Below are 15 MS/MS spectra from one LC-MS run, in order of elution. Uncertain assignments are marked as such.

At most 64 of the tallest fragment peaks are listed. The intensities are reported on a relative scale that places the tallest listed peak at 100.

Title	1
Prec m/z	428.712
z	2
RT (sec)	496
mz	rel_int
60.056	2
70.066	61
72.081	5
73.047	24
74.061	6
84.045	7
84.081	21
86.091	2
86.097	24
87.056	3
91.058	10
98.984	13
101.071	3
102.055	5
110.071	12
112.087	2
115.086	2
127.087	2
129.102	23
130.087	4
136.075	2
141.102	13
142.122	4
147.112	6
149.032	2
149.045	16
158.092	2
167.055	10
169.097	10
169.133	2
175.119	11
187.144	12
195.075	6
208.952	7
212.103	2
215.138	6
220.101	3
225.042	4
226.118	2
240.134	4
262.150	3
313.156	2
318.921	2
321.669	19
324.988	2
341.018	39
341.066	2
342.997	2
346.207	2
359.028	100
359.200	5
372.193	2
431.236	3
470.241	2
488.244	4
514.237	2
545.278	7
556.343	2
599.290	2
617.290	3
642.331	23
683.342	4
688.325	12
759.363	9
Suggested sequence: PAAEEPSR (95%)
Interpreted peaks:
70.066: immonium P
84.045: immonium E-18
102.055: immonium E
112.087: immonium R-17
141.102: a2
158.092: y1-17
169.097: b2
175.119: y1
240.134: b3
262.150: y2
359.200: y3
488.244: y4
617.290: y5
688.325: y6
759.363: y7

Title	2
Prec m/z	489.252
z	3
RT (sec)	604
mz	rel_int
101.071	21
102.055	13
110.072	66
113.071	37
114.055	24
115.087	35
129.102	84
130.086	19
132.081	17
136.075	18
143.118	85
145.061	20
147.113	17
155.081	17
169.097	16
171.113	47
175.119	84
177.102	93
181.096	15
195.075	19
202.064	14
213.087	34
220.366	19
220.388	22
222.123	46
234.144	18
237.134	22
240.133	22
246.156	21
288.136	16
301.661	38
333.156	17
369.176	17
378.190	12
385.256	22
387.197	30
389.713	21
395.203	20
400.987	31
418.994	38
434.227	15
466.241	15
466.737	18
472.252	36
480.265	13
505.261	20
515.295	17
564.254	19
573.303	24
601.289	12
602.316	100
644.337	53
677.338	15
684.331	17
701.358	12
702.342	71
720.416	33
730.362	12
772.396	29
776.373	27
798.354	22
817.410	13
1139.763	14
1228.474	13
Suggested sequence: VHSAPRSGAPAAESK isolated at M+1 (90%)
Interpreted peaks:
102.055: immonium E
110.072: immonium H
129.102: y1-18
130.086: y1-17
147.113: y1
234.144: y2
237.134: b2
301.661: y6^2
395.203: b4
434.227: y4
505.261: y5
602.316: y6
730.362: y8
817.410: y9

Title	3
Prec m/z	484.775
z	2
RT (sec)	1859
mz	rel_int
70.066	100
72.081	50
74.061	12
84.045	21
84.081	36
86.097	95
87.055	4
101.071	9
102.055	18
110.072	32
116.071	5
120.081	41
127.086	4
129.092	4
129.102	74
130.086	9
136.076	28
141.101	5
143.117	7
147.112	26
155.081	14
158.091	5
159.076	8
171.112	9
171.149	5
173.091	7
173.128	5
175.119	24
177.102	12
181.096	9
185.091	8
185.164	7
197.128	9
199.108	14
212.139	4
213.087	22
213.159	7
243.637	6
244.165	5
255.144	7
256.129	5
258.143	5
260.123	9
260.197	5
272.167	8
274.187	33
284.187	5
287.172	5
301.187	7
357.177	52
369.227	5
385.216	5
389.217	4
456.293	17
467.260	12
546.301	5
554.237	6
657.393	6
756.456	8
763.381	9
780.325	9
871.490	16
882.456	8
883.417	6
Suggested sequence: PDVDIKGPK (80%)
Interpreted peaks:
70.066: immonium P
72.081: immonium V
84.081: immonium K-17
86.097: immonium L/I
129.102: y1-18
130.086: y1-17
147.112: y1
185.091: a2
213.087: b2
244.165: y2
301.187: y3
657.393: y6
756.456: y7
871.490: y8

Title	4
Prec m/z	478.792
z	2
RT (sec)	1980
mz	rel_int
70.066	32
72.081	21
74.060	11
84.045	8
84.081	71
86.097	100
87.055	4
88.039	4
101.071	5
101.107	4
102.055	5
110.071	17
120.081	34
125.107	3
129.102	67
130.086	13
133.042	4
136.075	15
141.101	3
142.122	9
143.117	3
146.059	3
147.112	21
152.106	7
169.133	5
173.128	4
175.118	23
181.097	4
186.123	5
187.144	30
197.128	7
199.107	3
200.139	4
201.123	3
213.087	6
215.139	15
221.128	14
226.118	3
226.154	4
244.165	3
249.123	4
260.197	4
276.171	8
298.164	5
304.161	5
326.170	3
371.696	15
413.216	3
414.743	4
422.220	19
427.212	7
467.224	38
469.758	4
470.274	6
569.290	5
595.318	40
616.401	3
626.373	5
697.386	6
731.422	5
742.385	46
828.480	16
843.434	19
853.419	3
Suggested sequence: KPDLTAALK (70%)
Interpreted peaks:
70.066: immonium P
74.060: immonium T
84.081: immonium K-17
86.097: immonium L/I
88.039: immonium D
101.107: a1
129.102: y1-18
130.086: y1-17
147.112: y1
226.154: b2
260.197: y2
326.170: internal PDL
414.743: y8^2
470.274: precursor-17^2
569.290: internal PDLTAA
616.401: y6
697.386: b7
731.422: y7
828.480: y8

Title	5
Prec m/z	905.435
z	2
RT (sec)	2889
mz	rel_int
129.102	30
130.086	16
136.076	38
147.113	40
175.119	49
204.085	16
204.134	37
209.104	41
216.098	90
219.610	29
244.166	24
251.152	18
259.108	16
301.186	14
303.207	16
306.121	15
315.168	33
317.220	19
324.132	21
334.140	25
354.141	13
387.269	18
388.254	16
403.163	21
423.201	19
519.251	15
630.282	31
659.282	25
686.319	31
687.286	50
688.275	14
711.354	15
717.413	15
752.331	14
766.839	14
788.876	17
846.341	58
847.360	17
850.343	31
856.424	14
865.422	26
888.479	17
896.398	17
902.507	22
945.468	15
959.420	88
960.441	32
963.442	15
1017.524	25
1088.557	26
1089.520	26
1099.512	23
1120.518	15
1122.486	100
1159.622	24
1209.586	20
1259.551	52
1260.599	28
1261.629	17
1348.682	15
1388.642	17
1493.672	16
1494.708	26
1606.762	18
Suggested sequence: HADVSNQLYAC[Carbamidomethyl]YAIGK (99%)
Interpreted peaks:
129.102: y1-18
130.086: y1-17
136.076: immonium Y
147.113: y1
204.134: y2
209.104: b2
306.121: b3-18
317.220: y3
324.132: b3
388.254: y4
423.201: b4
630.282: b11^2
711.354: y6
752.331: b7
865.422: b8
945.468: y8
1099.512: b10
1259.551: b11
1493.672: b13
1606.762: b14

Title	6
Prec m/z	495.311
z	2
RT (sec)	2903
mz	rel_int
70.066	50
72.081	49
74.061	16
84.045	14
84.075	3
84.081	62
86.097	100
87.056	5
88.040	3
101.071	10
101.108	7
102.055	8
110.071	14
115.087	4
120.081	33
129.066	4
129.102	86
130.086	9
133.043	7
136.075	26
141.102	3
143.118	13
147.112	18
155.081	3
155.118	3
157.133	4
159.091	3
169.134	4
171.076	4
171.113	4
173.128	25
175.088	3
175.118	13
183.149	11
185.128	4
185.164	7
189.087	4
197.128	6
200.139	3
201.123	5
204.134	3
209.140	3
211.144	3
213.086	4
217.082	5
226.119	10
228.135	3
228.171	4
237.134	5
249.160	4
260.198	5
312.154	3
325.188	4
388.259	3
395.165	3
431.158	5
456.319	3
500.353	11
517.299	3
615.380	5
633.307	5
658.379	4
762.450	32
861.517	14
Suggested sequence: KVFDVIIR (85%)
Interpreted peaks:
72.081: immonium V
84.081: immonium K-17
86.097: immonium L/I
88.040: immonium D
101.108: a1
120.081: immonium F
175.118: y1
211.144: b2-17
228.171: b2
500.353: y4
615.380: y5
762.450: y6
861.517: y7

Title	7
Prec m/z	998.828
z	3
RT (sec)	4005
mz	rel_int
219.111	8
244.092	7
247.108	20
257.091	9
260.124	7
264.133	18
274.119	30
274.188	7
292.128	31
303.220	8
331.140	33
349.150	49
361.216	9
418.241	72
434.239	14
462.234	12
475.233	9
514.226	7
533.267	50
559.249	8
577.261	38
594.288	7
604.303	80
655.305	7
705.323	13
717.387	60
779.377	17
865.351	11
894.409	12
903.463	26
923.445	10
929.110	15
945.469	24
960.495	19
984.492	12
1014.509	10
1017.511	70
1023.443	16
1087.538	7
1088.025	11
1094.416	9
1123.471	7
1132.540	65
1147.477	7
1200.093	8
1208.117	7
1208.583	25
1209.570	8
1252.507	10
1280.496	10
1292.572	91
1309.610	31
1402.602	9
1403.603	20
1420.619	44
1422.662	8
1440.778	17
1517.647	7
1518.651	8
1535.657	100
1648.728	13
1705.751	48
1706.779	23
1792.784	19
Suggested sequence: TGTYR[Deamidated]QLFHPEQLITGKEDAANNYAR (45%) or TGTYRQLFHPEQLITGKEDAANNYAR isolated at M+1 (20%) or TGTYRQ[Deamidated]LFHPEQLITGKEDAANNYAR (15%)
Interpreted peaks (first sequence):
260.124: b3
655.305: y12^2
779.377: y7
894.409: y8
945.469: y17^2
1023.443: y9
1087.538: y19^2
1208.117: y21^2
1208.583: y11
1292.572: y12-17
1309.610: y12

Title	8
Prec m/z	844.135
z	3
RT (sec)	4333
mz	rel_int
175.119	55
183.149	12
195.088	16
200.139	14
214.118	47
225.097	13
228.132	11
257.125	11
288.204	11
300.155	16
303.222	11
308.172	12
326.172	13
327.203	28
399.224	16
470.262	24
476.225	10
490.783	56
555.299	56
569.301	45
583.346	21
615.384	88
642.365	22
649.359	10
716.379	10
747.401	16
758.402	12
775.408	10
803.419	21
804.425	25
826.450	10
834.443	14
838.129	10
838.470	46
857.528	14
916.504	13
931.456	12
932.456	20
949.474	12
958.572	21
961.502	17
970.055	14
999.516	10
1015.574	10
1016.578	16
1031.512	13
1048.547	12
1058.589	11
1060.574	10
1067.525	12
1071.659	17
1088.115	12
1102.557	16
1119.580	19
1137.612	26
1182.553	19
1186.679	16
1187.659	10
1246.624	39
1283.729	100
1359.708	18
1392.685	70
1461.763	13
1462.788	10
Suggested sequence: QQVHVELDVAKPDLTAALK[Carbamidomethyl]EIR (55%) or QQVHVELDVAKPDLTAALKE[Carbamidomethyl]IR (15%)
Same sequence; the site is what is uncertain.
Interpreted peaks (first sequence):
175.119: y1
257.125: b2
288.204: y2
326.172: internal PDL
399.224: internal LDVA
476.225: b4-17
642.365: y11^2
834.443: b7
838.129: precursor-18^3
838.470: precursor-17^3
857.528: y7
931.456: b8-18
932.456: b8-17
949.474: b8
958.572: y8
970.055: y17^2
1031.512: b9-17
1048.547: b9
1071.659: y9
1088.115: y19^2
1102.557: b10-17
1119.580: b10
1186.679: y10
1283.729: y11

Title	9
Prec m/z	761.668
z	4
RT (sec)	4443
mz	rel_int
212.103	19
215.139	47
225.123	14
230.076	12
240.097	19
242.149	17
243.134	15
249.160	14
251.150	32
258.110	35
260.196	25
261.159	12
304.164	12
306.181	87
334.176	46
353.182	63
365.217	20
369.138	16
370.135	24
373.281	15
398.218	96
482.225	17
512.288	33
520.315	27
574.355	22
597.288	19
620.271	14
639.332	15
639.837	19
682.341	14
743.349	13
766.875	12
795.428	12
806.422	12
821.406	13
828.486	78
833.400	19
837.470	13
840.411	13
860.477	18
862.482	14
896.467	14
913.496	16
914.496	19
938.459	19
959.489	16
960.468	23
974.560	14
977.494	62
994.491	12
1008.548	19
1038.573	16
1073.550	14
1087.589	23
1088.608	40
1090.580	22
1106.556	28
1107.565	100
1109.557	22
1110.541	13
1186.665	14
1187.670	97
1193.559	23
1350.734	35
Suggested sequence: ELQEQLARQQ[Deamidated]VHVELDVAKPDLTAALK (30%) or ELQEQLARQ[Deamidated]QVHVELDVAKPDLTAALK (25%) or ELQEQ[Deamidated]LARQQVHVELDVAKPDLTAALK (15%) or ELQEQLARQQVHVELDVAKPDLTAALK isolated at M+1 (5%)
Interpreted peaks (first sequence):
215.139: a2
225.123: b2-18
243.134: b2
260.196: y2
353.182: b3-18
482.225: b4-18
828.486: y8
860.477: y16^2
959.489: b16^2
1038.573: y19^2

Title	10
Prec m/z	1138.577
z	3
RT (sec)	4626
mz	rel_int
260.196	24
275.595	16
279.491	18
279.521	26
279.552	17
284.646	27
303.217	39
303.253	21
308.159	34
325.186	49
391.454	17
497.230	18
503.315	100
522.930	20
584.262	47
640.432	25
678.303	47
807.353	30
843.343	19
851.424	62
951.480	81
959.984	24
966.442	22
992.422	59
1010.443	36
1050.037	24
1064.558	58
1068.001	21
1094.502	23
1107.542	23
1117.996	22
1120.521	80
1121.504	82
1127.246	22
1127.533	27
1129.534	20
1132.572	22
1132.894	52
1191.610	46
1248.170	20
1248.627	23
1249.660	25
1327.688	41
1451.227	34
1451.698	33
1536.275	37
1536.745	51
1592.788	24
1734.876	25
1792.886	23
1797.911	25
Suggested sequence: QTIGNSC[Carbamidomethyl]GTIGLIH[Carbamidomethyl]AVANNQDKLGFEDGSVLK (25%) or QTIGNSC[Carbamidomethyl]GTIGLIHAVANNQDK[Carbamidomethyl]LGFEDGSVLK (15%)
Same sequence; the site is what is uncertain.
Interpreted peaks (first sequence):
260.196: y2
325.186: b3-18
497.230: b5-17
503.315: y5
584.262: b6-17
951.480: y9
1050.037: y19^2
1064.558: y10
1132.572: precursor-18^3
1132.894: precursor-17^3
1191.610: y22^2
1248.170: y23^2
1536.275: y29^2
1592.788: y30^2
1734.876: y16

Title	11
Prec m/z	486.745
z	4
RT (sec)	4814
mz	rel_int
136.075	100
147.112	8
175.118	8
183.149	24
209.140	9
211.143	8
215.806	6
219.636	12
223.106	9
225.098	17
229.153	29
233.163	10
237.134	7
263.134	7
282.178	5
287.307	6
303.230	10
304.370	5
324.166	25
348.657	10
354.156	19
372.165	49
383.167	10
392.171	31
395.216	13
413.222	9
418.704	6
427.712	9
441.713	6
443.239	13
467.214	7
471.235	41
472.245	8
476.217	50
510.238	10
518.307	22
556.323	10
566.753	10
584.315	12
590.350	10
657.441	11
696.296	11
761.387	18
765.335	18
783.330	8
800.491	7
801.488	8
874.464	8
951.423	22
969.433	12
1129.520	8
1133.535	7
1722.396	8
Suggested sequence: RTHN[Deamidated]GESVSYLFSHVPL (98%)
Interpreted peaks:
136.075: immonium Y
209.140: internal HV-28
211.143: y2-18
225.098: internal SH
229.153: y2
237.134: internal HV
324.166: internal SHV
348.657: b6^2
354.156: internal FSH-18
372.165: internal FSH
383.167: b7-18^2
392.171: b7^2
395.216: b3
441.713: b8^2
471.235: internal FSHV
476.217: b9-18^2
510.238: b4
566.753: b10^2
696.296: b6
765.335: b7-18
783.330: b7
951.423: b9-18
969.433: b9

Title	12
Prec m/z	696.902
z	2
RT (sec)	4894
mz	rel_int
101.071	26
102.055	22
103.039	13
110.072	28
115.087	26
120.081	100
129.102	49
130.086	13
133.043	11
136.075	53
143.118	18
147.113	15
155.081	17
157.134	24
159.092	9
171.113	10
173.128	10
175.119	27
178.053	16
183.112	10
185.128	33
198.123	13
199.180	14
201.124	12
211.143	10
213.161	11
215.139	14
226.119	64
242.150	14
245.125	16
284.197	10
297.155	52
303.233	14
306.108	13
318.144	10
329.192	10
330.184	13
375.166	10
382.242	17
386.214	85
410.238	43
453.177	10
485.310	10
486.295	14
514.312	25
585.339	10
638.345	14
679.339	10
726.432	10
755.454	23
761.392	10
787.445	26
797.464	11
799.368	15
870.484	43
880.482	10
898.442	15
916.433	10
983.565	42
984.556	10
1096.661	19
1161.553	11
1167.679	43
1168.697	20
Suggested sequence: PQALIDQLKPGGR (99%)
Interpreted peaks:
101.071: immonium Q
175.119: y1
198.123: a2
226.119: b2
297.155: b3
382.242: a4
386.214: y4
410.238: b4
514.312: y5
638.345: b6
755.454: y7
870.484: y8
983.565: y9
1096.661: y10
1167.679: y11

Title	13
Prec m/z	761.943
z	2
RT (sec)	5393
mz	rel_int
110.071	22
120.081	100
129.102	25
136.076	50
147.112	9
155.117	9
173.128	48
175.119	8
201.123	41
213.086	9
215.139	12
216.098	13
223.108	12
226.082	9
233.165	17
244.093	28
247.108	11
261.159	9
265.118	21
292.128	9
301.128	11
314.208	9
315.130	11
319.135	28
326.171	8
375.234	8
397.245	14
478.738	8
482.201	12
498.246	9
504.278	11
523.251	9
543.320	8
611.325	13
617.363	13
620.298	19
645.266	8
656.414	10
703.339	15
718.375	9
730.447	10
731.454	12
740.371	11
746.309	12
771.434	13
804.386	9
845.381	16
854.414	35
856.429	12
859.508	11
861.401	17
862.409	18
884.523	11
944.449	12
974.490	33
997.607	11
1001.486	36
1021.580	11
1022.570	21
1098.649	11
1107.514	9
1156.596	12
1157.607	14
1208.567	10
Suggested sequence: VPDLTLIDLPGITR (85%)
Interpreted peaks:
175.119: y1
543.320: y5
656.414: y6
771.434: y7
884.523: y8
997.607: y9
1098.649: y10

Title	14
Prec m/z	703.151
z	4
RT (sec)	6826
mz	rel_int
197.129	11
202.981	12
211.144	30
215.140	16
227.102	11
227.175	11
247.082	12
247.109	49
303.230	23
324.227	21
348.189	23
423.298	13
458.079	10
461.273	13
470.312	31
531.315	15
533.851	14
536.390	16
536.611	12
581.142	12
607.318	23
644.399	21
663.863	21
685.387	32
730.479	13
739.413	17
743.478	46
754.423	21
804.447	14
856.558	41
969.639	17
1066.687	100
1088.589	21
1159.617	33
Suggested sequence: KAIIDHVSDSFLDTTVPLLVLIEAAK isolated at M+1 (90%)
Interpreted peaks:
423.298: internal VPLL
531.315: y5
533.851: y10^2
607.318: b11^2
644.399: y6
663.863: b12^2
743.478: y7
856.558: y8
969.639: y9
1066.687: y10

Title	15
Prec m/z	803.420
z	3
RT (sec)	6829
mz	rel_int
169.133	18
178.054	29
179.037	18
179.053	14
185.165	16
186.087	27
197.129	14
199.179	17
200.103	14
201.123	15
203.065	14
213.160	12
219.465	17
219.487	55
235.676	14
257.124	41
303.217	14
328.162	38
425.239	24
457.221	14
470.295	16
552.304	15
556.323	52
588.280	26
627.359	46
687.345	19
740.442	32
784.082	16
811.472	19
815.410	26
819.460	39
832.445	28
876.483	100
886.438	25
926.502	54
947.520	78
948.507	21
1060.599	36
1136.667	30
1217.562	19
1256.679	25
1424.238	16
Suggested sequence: [Carbamidomethyl]-AGAAPYVQAFDSLLAGPVAEYLK (75%)
Interpreted peaks:
169.133: internal PV-28
186.087: b2
197.129: internal PV
200.103: internal QA
201.123: internal SL
203.065: internal DS
257.124: b3
328.162: b4
552.304: y4
588.280: b6
687.345: b7
815.410: b8
819.460: y7
876.483: y8
886.438: b9
947.520: y9
1060.599: y10
1217.562: b12-18

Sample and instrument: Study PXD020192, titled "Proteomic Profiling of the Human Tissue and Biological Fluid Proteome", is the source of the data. Organism: Homo sapiens. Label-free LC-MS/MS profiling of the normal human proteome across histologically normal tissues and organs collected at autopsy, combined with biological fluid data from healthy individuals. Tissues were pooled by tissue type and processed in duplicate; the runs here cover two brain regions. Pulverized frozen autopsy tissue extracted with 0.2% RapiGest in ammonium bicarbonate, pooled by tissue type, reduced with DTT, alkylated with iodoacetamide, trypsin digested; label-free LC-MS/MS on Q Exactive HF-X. The sample: material: medulla oblongata; clinical group: normal. Proteins were subjected to digestion with trypsin. Method used for fragmentation: HCD.